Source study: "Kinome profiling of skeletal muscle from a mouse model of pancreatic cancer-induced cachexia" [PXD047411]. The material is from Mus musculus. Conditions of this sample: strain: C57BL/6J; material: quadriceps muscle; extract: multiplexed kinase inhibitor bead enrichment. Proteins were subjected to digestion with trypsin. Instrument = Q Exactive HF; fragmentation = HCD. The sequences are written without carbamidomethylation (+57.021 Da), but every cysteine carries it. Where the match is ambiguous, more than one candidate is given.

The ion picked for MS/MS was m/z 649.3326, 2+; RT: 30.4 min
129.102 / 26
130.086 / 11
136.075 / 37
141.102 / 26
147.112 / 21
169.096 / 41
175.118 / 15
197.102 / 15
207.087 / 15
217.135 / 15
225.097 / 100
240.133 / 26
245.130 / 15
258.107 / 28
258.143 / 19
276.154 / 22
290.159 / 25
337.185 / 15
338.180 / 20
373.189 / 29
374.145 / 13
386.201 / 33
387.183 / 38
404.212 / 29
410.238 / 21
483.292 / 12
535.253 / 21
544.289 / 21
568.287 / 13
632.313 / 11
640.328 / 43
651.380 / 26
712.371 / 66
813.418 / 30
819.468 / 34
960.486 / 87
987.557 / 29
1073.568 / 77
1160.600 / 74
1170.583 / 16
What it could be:
1. HSIFTPQTNPR (0.99)
Modified residues: none
Bond coverage: 6 of 10
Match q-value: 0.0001
Neutral mass: 1296.651 Da
Peak assignments: y1 at 175.118, a2 at 197.102, b2-H2O at 207.087, b2 at 225.097, b3 at 338.180, b5-H2O at 568.287, precursor-H2O^2+ at 640.328, y6 at 712.371, y7 at 813.418, y8 at 960.486, y9 at 1073.568, y10 at 1160.600